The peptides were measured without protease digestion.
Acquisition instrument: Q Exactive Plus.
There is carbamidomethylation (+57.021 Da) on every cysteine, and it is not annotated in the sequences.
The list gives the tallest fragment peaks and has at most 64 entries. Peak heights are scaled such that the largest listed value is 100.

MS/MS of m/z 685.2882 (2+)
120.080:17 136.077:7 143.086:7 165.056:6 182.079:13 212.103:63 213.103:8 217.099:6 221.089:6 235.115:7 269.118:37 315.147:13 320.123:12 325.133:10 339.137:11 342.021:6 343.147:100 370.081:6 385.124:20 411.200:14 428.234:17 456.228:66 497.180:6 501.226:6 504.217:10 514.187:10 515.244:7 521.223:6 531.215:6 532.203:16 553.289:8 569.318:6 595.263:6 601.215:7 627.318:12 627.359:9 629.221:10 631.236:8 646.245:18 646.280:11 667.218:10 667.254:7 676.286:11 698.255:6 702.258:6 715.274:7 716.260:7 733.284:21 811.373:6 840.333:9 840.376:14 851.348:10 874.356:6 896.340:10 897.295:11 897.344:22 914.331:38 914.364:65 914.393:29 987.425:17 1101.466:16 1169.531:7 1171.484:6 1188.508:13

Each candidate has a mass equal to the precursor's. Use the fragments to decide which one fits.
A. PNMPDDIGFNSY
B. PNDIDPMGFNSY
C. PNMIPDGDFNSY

Choice C (PNMIPDGDFNSY). Match counts for b and y ions: 8 for A, 7 for B and 12 for C.

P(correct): 0.99
Assignments: Imm-F at 120.080; Imm-Y at 136.077; y1 at 182.079; b2 at 212.103; b2 M+1 at 213.103; y2 at 269.118; a3 at 315.147; int(GDF) at 320.123; b3-H2O at 325.133; b3 at 343.147; a4 at 428.234; b4 at 456.228; int(PDGDF) at 532.203; b5 at 553.289; int(PDGDFN) at 646.245; precursor-H2O++ at 676.286; y6 at 702.258; b8 at 840.376; y8-H2O at 896.340; y8-NH3 at 897.344; y8 at 914.364; b9 at 987.425; b10 at 1101.466; b11-NH3 at 1171.484; b11 at 1188.508